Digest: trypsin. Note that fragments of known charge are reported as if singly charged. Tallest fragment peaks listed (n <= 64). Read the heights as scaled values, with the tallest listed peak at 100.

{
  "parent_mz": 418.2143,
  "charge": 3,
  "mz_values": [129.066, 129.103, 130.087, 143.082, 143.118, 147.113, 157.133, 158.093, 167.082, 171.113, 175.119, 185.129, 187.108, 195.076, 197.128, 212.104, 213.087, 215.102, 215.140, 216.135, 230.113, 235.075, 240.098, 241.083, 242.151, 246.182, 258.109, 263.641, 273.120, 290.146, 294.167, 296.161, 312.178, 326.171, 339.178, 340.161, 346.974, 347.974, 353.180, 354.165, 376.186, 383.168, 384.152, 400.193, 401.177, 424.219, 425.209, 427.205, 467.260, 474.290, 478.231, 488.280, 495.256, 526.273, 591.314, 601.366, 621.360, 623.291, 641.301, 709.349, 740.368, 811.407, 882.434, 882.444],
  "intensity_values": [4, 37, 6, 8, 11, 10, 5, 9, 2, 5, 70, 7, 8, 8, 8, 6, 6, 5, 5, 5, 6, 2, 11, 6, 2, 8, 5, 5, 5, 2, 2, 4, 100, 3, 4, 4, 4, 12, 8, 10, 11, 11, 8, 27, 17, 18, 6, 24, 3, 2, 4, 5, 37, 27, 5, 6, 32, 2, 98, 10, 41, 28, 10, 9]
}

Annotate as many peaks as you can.
y1 175.119, y2 312.178, y3 427.205, y4 526.273, y4^2+ 263.641, y5 641.301, y6 740.368, y7 811.407, y8 882.444, b2 258.109, y1-NH3 158.093, y2-H2O 294.167, y5-H2O 623.291, b2-H2O 240.098, b2-NH3 241.083, b3-H2O 353.180, b3-NH3 354.165, b4-H2O 424.219, b5-H2O 495.256, b7-H2O 709.349, a2 230.113, int AA 143.082, int AV-CO 143.118, int IA-CO 157.133, int AV 171.113, int IA 185.129, int VD-CO 187.108, int VD 215.102, int AAV 242.151

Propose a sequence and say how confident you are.
QEIAAVDVDHR
Posterior probability: 0.99